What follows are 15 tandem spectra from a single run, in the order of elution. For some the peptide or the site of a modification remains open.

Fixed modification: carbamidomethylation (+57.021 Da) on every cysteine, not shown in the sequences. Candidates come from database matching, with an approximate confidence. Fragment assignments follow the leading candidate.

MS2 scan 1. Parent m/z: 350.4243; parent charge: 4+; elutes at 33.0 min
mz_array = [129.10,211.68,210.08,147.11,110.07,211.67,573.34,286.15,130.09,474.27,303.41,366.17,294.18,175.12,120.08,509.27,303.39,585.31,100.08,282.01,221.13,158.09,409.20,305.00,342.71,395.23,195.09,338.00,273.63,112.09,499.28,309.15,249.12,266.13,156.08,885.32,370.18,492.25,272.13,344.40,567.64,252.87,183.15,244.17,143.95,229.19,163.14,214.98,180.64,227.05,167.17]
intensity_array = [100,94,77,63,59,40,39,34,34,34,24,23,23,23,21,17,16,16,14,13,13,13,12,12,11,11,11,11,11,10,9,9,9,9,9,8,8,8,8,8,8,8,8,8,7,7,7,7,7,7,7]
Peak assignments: y1 +K 147.11, y2 +F 294.18, y3 +T 395.23, y4 +N 509.27, b3 +HRD 409.20, b4²⁺ +H 273.63, b5²⁺ +A 309.15, b6²⁺ +N 366.17, y1-H2O 129.10, y1-NH3 130.09, y4-NH3 492.25, imm(H) 110.07, imm(R-NH3) 112.09, imm(F) 120.08
Sequences that fit:
1) HRDHANTGNTFK via the M+1 peak | 99%
Order not fixed by the main ion series: H1-D3, T7-G8

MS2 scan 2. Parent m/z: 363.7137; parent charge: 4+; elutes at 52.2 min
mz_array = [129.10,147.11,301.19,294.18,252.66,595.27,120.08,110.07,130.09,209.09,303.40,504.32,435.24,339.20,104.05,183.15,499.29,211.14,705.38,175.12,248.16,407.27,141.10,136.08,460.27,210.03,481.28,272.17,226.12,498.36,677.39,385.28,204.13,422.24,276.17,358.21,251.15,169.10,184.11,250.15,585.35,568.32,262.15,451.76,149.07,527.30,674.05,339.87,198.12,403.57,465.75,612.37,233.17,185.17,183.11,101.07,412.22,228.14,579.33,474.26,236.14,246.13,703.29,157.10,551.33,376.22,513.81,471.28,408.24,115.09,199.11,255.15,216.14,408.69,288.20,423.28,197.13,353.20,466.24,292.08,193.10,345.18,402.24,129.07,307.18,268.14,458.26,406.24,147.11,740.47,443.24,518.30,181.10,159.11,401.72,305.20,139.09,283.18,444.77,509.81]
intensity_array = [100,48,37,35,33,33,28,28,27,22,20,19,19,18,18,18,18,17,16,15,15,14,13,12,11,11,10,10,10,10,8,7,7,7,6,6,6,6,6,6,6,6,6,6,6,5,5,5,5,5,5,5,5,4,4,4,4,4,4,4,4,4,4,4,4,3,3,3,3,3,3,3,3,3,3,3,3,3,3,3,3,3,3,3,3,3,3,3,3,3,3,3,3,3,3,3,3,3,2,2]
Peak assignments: y1 +K 147.11, y2 +F 294.18, y3 +L 407.27, y3²⁺ 204.13, y4 +P 504.32, y4²⁺ 252.66, y10³⁺ 403.57, b5²⁺ 305.20, b8²⁺ +NSH 474.26, b10²⁺ +PL 579.33, y1-H2O 129.10, y1-NH3 130.09, y2-H2O 276.17, b2-NH3 226.12, b8-NH3²⁺ 465.75, int PLF 358.21, int SHPL 435.24, int PLRNS 568.32, int PLRNSH 705.38, imm(H) 110.07, imm(F) 120.08
Sequences that fit:
1) NKPLRNSHPLFK via the M+1 peak | 99%
Order not fixed by the main ion series: N1-K2, P3-R5, N6-H8

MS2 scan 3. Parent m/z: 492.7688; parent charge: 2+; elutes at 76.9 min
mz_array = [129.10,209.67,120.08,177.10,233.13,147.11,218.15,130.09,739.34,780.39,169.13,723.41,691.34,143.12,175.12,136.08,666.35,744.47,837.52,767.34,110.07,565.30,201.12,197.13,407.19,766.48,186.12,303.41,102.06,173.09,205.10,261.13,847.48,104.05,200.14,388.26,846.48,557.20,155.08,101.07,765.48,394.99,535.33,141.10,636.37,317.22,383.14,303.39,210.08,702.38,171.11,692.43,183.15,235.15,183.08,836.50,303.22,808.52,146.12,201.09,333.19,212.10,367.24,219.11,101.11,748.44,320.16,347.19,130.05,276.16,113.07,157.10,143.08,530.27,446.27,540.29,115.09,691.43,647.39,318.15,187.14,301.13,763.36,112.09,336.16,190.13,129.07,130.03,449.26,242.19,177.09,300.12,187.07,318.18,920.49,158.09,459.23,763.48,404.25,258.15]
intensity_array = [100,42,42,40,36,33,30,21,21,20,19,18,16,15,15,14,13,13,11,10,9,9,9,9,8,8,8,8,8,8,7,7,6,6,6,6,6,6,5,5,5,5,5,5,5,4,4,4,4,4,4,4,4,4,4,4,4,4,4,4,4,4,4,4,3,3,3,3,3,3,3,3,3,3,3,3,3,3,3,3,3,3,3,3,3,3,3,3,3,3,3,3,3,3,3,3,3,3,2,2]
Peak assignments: y1 +K 147.11, y2 +A 218.15, y3 +V 317.22, y4 +A 388.26, y5 +F 535.33, y6 +T 636.37, y7 +S 723.41, b2 +M(ox)L 261.13, y1-H2O 129.10, y1-NH3 130.09, y2-H2O 200.14, y2-NH3 201.12, b2-CH4SO 197.13, b7-CH4SO 702.38, a2 233.13, a3 320.16, int STF-H2O 318.15, int FAV 318.18, int STF 336.16, int STFA 407.19, imm(K) 101.11, imm(M) 104.05, imm(F) 120.08
Sequences that fit:
1) M(ox)LSTFAVAK via the M+1 peak | 99%
Order not fixed by the main ion series: M1-L2

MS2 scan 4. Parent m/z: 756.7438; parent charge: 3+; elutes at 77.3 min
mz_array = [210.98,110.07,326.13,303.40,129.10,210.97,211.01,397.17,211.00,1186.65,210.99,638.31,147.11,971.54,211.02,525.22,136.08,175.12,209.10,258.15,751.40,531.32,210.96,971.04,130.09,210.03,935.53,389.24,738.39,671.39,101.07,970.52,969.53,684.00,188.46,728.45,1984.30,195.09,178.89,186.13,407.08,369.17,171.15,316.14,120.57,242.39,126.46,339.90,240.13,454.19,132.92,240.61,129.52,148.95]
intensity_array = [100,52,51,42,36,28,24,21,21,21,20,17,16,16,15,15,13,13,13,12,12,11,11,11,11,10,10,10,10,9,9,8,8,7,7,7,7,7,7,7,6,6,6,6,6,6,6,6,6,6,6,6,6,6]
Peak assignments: y1 +K 147.11, y3 +LE 389.24, y5 +AA 531.32, y12 1186.65, y20²⁺ 935.53, y21²⁺ +A 971.04, b3 +MGH 326.13, b4 +A 397.17, b5 +G 454.19, b6 +A 525.22, b7 +I 638.31, b8 +I 751.40, y1-H2O 129.10, y1-NH3 130.09, y2-H2O 258.15, a4 369.17, imm(H) 110.07, y21²⁺ 13C 971.54
Sequences that fit:
1) MGHAGAIISGGKGGANDKIAALEK via the M+2 peak | 90%
Order not fixed by the main ion series: M1-H3, S9-K12, G13-I19, L22-E23

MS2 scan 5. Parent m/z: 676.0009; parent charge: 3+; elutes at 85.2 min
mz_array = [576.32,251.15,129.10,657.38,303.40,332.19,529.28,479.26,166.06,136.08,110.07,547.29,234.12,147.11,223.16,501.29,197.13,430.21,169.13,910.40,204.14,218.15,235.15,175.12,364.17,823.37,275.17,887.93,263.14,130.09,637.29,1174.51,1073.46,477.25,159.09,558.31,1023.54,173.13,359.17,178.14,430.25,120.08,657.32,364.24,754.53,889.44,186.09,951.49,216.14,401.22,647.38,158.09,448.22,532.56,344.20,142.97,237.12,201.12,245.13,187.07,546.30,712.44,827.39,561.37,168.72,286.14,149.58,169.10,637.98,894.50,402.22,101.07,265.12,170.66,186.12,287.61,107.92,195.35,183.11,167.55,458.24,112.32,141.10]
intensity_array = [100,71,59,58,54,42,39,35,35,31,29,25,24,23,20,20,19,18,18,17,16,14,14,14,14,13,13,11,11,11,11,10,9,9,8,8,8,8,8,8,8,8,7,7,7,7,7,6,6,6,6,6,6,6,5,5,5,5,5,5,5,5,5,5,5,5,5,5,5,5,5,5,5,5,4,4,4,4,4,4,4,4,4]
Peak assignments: y1 +K 147.11, y2 +G 204.14, y3 +C 364.17, y4 +L 477.25, y5 +C 637.29, y6 +W 823.37, y7 +S 910.40, y8 +Y 1073.46, y9 +T 1174.51, b2 +IH 251.15, b3 +L 364.24, b4 +D 479.26, y1-H2O 129.10, y1-NH3 130.09, y2-H2O 186.12, a2 223.16, imm(H) 110.07, imm(Y) 136.08, imm(W) 159.09
Sequences that fit:
1) IHLDKDKTYSWCLCGK via the M+2 peak | 99%
Order not fixed by the main ion series: I1-H2, K5-K7

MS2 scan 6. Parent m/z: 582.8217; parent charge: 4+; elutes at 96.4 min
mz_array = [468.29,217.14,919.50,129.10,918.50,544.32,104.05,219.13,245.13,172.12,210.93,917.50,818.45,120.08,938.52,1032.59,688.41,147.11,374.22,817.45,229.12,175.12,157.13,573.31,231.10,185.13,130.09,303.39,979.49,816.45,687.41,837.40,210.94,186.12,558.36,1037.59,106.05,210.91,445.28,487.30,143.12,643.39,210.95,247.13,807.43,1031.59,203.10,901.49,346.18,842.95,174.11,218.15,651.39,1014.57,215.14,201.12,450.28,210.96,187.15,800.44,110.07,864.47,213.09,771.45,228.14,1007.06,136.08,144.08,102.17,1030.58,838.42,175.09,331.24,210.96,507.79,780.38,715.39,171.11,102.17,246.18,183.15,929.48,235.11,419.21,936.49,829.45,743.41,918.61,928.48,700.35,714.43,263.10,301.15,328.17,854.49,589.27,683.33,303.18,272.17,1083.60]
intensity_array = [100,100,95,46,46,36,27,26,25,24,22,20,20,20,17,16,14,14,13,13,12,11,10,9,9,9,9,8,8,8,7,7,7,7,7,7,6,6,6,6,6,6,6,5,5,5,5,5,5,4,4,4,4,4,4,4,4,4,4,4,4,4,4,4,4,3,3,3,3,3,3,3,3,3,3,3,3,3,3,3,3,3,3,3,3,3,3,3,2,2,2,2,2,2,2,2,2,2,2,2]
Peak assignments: y1 +R 175.12, y2 +Q 303.18, y3 +A 374.22, y4 +L 487.30, y5 +G 544.32, y6 +V 643.39, y7 +A 714.43, y8 +G 771.45, b2 +IA 185.13, b14²⁺ 743.41, b16²⁺ +AG 807.43, b17²⁺ +A 842.95, a2 157.13, imm(M) 104.05, imm(F) 120.08
Sequences that fit:
1) IAMGTFDKTRPPVAAGAVGLAQR via the M+1 peak | 85%
Order not fixed by the main ion series: I1-A2, M3-A14

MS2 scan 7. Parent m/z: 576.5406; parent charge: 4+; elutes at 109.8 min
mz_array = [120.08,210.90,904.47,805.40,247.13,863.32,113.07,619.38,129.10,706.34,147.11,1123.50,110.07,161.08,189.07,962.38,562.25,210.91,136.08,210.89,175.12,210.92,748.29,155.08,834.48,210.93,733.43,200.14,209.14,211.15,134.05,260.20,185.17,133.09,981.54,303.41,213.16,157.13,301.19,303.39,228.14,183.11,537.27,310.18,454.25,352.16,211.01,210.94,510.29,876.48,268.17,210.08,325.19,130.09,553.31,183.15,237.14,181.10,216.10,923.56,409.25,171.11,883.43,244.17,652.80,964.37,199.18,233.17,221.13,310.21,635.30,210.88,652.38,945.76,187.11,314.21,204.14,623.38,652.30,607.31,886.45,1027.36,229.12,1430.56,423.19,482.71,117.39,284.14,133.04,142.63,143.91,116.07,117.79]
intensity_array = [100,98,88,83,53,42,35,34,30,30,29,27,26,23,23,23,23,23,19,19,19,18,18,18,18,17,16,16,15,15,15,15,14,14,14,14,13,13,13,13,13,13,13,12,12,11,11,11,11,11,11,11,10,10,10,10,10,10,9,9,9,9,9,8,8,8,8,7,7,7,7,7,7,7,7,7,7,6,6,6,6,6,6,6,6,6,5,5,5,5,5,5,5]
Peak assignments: y1 +K 147.11, y2 +Y 310.18, y3 +V 409.25, y5 +PL 619.38, y6 +N 733.43, y7 +T 834.48, y8 +F 981.54, y15²⁺ 883.43, b4 537.27, b9 1123.50, b9²⁺ 562.25, y1-H2O 129.10, y1-NH3 130.09, b11-H2O²⁺ 652.30, int PLV 310.21, int NPL 325.19, imm(H) 110.07, imm(F) 120.08, imm(Y) 136.08, b11-H2O²⁺ 13C 652.80
Sequences that fit:
1) RWGHNELDDPTFTNPLVYK via the M+1 peak | 99%
Order not fixed by the main ion series: R1-H4, N5-D9, P10-T11, P15-L16

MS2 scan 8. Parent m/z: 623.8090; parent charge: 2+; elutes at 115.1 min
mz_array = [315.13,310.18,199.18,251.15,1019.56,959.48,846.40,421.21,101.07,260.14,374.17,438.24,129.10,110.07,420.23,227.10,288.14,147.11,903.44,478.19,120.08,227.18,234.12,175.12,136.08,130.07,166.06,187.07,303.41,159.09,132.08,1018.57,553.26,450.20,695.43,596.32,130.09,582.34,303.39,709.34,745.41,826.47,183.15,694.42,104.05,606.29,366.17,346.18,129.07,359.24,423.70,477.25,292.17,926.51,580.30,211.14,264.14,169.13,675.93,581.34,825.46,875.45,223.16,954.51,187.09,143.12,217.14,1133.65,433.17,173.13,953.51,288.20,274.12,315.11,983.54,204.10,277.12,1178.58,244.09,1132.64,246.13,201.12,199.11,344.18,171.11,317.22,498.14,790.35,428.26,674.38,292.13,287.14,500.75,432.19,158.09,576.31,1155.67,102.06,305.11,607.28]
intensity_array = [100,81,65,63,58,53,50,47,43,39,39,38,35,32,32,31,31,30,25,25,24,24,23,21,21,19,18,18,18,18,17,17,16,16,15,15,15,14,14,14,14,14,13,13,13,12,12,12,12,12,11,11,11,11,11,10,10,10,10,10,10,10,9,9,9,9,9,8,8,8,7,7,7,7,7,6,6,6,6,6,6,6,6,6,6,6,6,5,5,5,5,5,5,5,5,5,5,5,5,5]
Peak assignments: y3 +PLD 344.18, y6 +E(na)TL 709.34, y7 +H 846.40, y7²⁺ 423.70, y8 +L 959.48, b2 +TW 288.14, b6 790.35, b7 +L 903.44, b8²⁺ +P 500.75, a2 260.14, a7 875.45, imm(H) 110.07, imm(W) 159.09
Sequences that fit:
1) TWLHETLPLD and a sodium ion in place of a proton (+21.982 Da), position not fixed by the fragments | 60%

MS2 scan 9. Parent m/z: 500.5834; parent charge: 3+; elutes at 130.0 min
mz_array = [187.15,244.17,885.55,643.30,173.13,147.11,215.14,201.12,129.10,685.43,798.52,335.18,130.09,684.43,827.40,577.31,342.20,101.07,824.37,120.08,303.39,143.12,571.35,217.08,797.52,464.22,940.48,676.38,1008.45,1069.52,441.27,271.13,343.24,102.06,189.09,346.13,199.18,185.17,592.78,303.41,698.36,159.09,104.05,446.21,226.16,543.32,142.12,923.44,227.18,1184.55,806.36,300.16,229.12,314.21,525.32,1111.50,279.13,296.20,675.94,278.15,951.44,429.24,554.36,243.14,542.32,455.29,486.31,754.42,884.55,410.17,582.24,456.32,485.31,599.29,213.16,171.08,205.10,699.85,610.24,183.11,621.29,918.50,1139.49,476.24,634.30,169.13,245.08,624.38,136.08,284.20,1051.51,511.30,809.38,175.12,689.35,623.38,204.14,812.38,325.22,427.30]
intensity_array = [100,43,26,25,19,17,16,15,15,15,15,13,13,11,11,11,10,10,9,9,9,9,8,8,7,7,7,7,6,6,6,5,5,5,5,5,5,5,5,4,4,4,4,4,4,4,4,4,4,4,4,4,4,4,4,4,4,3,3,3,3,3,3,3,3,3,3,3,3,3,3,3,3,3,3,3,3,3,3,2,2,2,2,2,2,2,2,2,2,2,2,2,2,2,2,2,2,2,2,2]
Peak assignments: y1 +K 147.11, y2 +M 278.15, y3 +G 335.18, y4 +E 464.22, y5 +I 577.31, y6 +V 676.38, y8 +LE 918.50, y9 +E(na) 1069.52, y10 +D 1184.55, y10²⁺ 592.78, y11²⁺ +T 643.30, y12²⁺ +L 699.85, b2 +TL 215.14, b5 +TDE(na) 582.24, b7 +LE 824.37, b8 +V 923.44, y1-H2O 129.10, y1-NH3 130.09, y4-H2O 446.21, y9-H2O 1051.51, y11-H2O²⁺ 634.30, b7-H2O 806.36, a2 187.15, int IEG 300.16, int LEV 342.20, int LEVI 455.29, imm(E) 102.06, imm(M) 104.05
Sequences that fit:
1) TLTDELEVIEGMK, carrying a sodium ion in place of a proton (+21.982 Da) at an undetermined site | 90%

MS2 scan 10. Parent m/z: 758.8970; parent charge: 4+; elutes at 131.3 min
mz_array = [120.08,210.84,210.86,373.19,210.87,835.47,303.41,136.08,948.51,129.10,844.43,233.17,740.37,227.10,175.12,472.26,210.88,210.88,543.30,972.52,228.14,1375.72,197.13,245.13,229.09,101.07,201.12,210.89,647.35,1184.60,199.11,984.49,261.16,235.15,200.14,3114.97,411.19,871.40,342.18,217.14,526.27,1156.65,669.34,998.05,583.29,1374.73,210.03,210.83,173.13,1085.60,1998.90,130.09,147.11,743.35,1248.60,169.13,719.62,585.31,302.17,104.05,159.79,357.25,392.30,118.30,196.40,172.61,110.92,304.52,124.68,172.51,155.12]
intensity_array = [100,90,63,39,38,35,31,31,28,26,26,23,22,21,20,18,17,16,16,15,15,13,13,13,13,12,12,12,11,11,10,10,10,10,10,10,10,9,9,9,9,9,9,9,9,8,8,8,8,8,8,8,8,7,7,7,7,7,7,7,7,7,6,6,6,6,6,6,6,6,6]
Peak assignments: y1 +R 175.12, y7 844.43, y8 +K 972.52, y9 +I 1085.60, y10 +A 1156.65, y12 +SM 1374.73, y15²⁺ +PVV 835.47, y17²⁺ +PE 948.51, y18²⁺ +V 998.05, b2 +NN 229.09, b3 +L 342.18, b8-H2O 871.40, int PVVSMA 585.31, imm(M) 104.05, imm(F) 120.08, y12 13C 1375.72
Sequences that fit:
1) NNLSMESIFVPEPVVSMAIKPNNTKDR via the M+2 peak | 90%
Order not fixed by the main ion series: S4-F9, P11-E12, P13-V15, S16-M17, P21-D26

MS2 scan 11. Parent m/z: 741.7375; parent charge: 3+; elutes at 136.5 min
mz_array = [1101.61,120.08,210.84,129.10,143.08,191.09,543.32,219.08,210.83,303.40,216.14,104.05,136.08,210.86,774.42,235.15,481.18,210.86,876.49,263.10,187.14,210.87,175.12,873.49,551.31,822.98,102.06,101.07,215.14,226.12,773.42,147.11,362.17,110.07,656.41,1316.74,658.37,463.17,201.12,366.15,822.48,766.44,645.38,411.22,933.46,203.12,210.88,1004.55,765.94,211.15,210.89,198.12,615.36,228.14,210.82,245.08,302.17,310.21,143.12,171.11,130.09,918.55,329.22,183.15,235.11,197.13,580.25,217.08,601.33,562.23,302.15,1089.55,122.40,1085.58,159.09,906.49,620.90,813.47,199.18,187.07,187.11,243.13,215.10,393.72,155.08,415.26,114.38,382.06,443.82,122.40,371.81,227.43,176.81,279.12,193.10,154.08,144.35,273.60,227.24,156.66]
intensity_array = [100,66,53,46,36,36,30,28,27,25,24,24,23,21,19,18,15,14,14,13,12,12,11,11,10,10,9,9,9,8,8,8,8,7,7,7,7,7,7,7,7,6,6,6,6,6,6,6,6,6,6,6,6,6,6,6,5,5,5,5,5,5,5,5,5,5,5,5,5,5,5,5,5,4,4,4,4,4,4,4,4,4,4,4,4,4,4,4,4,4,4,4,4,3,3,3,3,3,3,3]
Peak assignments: y1 +R 175.12, y5 543.32, y6 +L 656.41, y8 +GY 876.49, y9 +Q 1004.55, y10 +P 1101.61, y10²⁺ 551.31, y11²⁺ +K 615.36, y12 +S 1316.74, y14²⁺ +TL 765.94, y15²⁺ +L 822.48, b2 +SM 219.08, b3 +F 366.15, b4 +D 481.18, b5 +V 580.25, y15-H2O²⁺ 813.47, b4-H2O 463.17, b5-H2O 562.23, a2 191.09, int TLS 302.17, int LSK 329.22, int FDV 362.17, int LTLS 415.26, imm(Q) 101.07, imm(M) 104.05, imm(F) 120.08, imm(Y) 136.08, y14²⁺ 13C 766.44, y15²⁺ 13C 822.98
Sequences that fit:
1) SMFDVLTLSKPQGYLPTLGR | 99%
Error: +6.2 ppm
Order not fixed by the main ion series: S1-M2, T7-L8, G13-Y14, P16-G19

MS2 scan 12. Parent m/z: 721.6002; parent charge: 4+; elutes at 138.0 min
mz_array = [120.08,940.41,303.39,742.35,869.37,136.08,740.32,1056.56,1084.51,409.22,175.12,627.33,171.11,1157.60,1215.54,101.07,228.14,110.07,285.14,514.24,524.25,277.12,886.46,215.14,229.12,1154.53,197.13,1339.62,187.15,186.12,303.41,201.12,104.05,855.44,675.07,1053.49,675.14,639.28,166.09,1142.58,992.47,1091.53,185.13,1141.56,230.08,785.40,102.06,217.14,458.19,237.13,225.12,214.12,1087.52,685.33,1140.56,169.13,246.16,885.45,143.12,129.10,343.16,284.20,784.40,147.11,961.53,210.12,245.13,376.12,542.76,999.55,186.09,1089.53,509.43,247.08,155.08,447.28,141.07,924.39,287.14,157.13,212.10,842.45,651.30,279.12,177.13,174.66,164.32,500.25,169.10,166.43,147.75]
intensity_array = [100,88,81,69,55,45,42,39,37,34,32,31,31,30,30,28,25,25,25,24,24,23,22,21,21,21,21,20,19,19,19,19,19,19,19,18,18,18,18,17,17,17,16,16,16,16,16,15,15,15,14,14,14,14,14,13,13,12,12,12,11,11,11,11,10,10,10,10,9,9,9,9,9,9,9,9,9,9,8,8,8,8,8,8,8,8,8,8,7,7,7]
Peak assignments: y1 +R 175.12, y2 +A 246.16, y3 +Y 409.22, y4 +D 524.25, y5 +D 639.28, y6 +T 740.32, y7 +E 869.37, y8 +A 940.41, y9 +L 1053.49, y10 +T 1154.53, y12 +GQ 1339.62, b2 +HF 285.14, b5 +TAG 514.24, b6 +I 627.33, b7 +D 742.35, b8 +L 855.44, b10 +ND 1084.51, b10²⁺ 542.76, b11 +M 1215.54, int GI-CO 143.12, int LA-CO 157.13, int GI 171.11, int LA 185.13, int GQ 186.09, int NV-CO 186.12, int TL-CO 187.15, int TL-H2O 197.13, int ID-CO 201.12, int NV 214.12, int TL 215.14, int MI-CO 217.14, int LN 228.14, int ID 229.12, int ND 230.08, int MI 245.13, int DM 247.08, int GQT 287.14, int DLN 343.16, int DLND 458.19, imm(Q) 101.07, imm(E) 102.06, imm(M) 104.05, imm(H) 110.07, imm(F) 120.08, imm(Y) 136.08
Sequences that fit:
1) HFTAGIDLNDMINVGQTLAETDDYAR via the M+3 peak | 98%
Order not fixed by the main ion series: H1-F2, T3-G5, N9-D10, I12-V14, G15-Q16

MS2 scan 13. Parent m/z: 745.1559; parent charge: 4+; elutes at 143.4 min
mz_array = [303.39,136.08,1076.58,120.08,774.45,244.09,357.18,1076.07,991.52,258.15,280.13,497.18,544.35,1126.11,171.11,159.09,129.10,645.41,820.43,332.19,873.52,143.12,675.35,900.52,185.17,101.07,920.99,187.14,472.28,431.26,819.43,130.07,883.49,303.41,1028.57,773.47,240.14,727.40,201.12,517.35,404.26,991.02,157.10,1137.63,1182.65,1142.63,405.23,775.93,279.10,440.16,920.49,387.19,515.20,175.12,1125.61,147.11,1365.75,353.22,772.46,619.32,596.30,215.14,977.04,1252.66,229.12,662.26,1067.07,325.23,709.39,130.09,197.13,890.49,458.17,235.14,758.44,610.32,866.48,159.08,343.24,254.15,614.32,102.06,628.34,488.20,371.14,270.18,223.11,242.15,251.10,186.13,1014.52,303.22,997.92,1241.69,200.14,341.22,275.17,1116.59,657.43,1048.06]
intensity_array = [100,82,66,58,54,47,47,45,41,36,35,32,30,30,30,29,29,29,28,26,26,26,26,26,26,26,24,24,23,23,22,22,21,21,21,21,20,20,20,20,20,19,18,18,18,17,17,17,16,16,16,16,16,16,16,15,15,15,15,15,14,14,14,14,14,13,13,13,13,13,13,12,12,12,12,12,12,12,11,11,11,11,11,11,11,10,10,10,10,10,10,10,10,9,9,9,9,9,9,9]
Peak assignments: y1 +K 147.11, y2 +R 303.22, y3 +T 404.26, y4 +I 517.35, y5 +Q 645.41, y6 +E 774.45, y7 +V 873.52, y9 +TY 1137.63, y10 +D 1252.66, y11 +L 1365.75, y13²⁺ +GK 775.93, y17²⁺ 991.02, y19²⁺ +GL 1076.07, y20²⁺ +V 1125.61, b2 +VG 157.10, b3 +T 258.15, b6 +LDQ 614.32, b7 +L 727.40, b9 +VG 883.49, b18²⁺ 920.49, y1-NH3 130.09, y19-H2O²⁺ 1067.07, b3-H2O 240.14, b4-H2O 353.22, b6-H2O 596.30, b7-H2O 709.39, a2 129.10, int LVG 270.18, int QLV 341.22, int LDQ 357.18, int GTLD 387.19, imm(Q) 101.07, imm(E) 102.06, imm(Y) 136.08, b18²⁺ 13C 920.99, y17²⁺ 13C 991.52, y19²⁺ 13C 1076.58, y20²⁺ 13C 1126.11
Sequences that fit:
1) VGTLDQLVGLSDDLGKLDTYVEQITRK via the M+1 peak | 99%
Order not fixed by the main ion series: V1-G2, L4-Q6, S11-L14, G15-K16, T19-Y20

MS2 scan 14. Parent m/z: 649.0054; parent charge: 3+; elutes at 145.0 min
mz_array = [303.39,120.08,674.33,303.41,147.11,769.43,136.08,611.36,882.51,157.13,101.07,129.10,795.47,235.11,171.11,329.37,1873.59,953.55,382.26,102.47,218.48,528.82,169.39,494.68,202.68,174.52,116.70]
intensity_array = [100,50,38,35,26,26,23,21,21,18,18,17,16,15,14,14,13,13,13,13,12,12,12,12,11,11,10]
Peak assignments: y1 +K 147.11, y6 769.43, y7 +L 882.51, y8 +A 953.55, b2 +LG 171.11, y1-H2O 129.10, imm(Q) 101.07, imm(F) 120.08, imm(Y) 136.08
Sequences that fit:
1) LGPDSFVQM(ox)ALQLAFYK via the M+1 peak | 90%
Order not fixed by the main ion series: L1-G2, P3-M9, Q12-Y16

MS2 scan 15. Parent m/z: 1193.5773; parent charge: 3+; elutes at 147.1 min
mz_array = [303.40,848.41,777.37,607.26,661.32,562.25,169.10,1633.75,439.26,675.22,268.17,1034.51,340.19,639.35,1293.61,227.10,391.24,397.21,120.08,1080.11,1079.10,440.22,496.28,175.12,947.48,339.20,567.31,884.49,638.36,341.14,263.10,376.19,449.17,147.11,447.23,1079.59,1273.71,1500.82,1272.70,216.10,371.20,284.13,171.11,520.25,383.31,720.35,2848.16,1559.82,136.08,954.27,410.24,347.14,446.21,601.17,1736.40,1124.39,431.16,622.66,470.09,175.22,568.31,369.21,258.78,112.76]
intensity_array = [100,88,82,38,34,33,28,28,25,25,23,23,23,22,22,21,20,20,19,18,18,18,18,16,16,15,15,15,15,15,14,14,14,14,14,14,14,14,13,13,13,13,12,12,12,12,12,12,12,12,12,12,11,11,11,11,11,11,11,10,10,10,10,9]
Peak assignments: y1 +R 175.12, y4 +NSA 447.23, y5 +C 607.26, y6 +L 720.35, y7 +G 777.37, y8 +A 848.41, y9 +V 947.48, y10 +S 1034.51, y12 +VC 1293.61, y15 +PDQ 1633.75, b2 +VA 171.11, b6 661.32, int LPE 340.19, int PDQ 341.14, int SQM 347.14, int DFL 376.19, int PELV 439.26, int PDQV 440.22, int VCSV 446.21, int ADDF 449.17, imm(F) 120.08
Sequences that fit:
1) VADDFLPELVEALASQMNPDQVCSVAGLCNSAR via the M+2 peak | 85%
Order not fixed by the main ion series: V1-A2, D3-L6, P7-N18, P19-Q21, V22-C23, N30-A32

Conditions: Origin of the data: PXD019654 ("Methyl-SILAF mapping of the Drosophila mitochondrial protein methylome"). The material is from Drosophila melanogaster. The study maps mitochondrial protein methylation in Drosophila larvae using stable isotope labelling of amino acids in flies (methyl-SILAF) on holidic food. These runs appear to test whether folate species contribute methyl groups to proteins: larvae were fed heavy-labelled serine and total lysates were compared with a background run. Cleavage enzyme: trypsin. Peptide fragmentation: HCD.